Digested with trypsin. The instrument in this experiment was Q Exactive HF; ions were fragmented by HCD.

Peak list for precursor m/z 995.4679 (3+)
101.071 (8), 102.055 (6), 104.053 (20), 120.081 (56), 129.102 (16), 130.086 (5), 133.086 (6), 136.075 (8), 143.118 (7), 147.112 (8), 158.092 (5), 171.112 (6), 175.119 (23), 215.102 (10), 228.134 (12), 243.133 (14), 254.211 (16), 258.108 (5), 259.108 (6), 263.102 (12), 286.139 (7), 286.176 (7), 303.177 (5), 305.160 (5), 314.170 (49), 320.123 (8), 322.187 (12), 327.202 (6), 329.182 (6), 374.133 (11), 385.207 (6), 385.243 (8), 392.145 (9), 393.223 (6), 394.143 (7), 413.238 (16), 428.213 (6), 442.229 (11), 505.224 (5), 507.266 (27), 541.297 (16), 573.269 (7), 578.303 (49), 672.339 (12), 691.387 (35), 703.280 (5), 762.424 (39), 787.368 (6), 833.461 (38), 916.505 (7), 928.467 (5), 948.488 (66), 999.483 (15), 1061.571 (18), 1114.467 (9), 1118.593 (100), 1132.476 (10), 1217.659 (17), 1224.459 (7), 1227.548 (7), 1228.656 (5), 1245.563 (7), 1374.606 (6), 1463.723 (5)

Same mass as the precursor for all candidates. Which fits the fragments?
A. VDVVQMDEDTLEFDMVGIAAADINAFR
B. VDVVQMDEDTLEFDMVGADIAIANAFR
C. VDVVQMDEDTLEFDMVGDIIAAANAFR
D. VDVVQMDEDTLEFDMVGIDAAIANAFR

Best fit: D
Matching the b and y ions to the spectrum gives 18 for A, 20 for B, 19 for C and 22 for D.

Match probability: 99%
Ion assignments: y1 +R = 175.119, y2 +F = 322.187, y3 +A = 393.223, y4 +N = 507.266, y5 +A = 578.303, y6 +I = 691.387, y7 +A = 762.424, y8 +A = 833.461, y9 +D = 948.488, y10 +I = 1061.571, y11 +G = 1118.593, y12 +V = 1217.659, y14 +DM = 1463.723, b2 +VD = 215.102, b3 +V = 314.170, b4 +V = 413.238, b5 +Q = 541.297, b6 +M = 672.339, b7 +D = 787.368, b10 +EDT = 1132.476, b11 +L = 1245.563, b12 +E = 1374.606, y1-NH3 = 158.092, y2-NH3 = 305.160, b10-H2O = 1114.467, b11-H2O = 1227.548, a3 = 286.176, a4 = 385.243, int GI-CO = 143.118, int GI = 171.112, int VQ = 228.134, int LE = 243.133, int DAA = 258.108, int FD = 263.102, int GID = 286.139, int VVQ = 327.202, int EFD-H2O = 374.133, int VGID = 385.207, int EFD = 392.145, int FDM = 394.143, int DVVQ = 442.229, int LEFD = 505.224, imm. Q = 101.071, imm. E = 102.055, imm. M = 104.053, imm. F = 120.081